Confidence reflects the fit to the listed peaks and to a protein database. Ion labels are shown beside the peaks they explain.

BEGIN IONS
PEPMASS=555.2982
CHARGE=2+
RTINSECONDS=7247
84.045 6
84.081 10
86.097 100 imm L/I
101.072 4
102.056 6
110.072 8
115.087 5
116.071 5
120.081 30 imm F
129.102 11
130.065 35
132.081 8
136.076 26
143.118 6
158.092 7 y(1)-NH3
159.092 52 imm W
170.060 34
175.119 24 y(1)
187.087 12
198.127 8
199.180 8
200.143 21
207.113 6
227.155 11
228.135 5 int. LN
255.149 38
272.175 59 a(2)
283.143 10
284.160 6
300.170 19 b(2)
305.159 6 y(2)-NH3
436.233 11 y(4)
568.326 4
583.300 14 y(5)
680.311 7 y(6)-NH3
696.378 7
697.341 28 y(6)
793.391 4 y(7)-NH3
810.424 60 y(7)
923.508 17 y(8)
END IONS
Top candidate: WLLNFGGFR - secure
Chemical formula: C55H76N14O11 | Mass error: +0.0 ppm | Bond coverage: 6 of 8 | Stretches of unproven order: G6-F8

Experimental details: Taxon: Glycine max. Sample details: material: leaf; setting: growth chamber, vermiculite; time: 28 days after planting. Digestion: trypsin. Tandem mass spectra were obtained on Q Exactive HF.